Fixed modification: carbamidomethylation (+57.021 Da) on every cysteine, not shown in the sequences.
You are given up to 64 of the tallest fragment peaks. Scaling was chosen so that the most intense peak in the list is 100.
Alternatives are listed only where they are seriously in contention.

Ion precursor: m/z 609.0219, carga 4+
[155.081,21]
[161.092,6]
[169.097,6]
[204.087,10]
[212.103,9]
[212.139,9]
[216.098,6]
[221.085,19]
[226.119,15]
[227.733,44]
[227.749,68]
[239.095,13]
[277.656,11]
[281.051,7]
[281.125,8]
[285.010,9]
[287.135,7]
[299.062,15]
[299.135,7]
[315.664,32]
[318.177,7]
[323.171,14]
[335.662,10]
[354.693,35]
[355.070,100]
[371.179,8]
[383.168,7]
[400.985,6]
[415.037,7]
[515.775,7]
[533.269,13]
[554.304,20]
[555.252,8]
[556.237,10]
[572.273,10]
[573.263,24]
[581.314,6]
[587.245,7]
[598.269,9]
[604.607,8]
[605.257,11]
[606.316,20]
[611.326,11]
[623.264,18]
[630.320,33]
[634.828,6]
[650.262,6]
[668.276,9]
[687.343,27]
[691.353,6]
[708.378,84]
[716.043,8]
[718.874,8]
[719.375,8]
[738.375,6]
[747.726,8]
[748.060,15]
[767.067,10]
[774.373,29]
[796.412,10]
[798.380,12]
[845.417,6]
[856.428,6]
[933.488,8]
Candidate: TSSFAEPGGGGGGGGGGPGGSASGPGGTGGGK (good, 90%)
PTMs: none; Matched intensity: 23%; Cleavages seen: 8 of 31; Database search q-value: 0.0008; Observed mass: 2432.058 Da
Ion assignments:
- 318.177: y_4
- 533.269: y_7
- 630.320: y_8
- 315.664: y_8(2+)
- 687.343: y_9
- 774.373: y_10
- 845.417: y_11
- 572.273: y_15(2+)
- 623.264: b_6
- 335.662: y_9-NH3(2+)
- 605.257: b_6-H2O
- 161.092: a_2
- 212.103: internal PGG
- 216.098: internal GSA
- 299.135: internal PGGS
- 383.168: internal PGGGGG
Further peaks fit a co-eluting peptide: QTSQQPAGPPAQQRPPPQGGPPQPGPGPQR, 5+, precursor 608.51. Ions: y_5 554.304, b_5 573.263, y_6 611.326, y_7 708.378, b_8 798.380, y_9 933.488

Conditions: enzyme=trypsin. These are HCD spectra.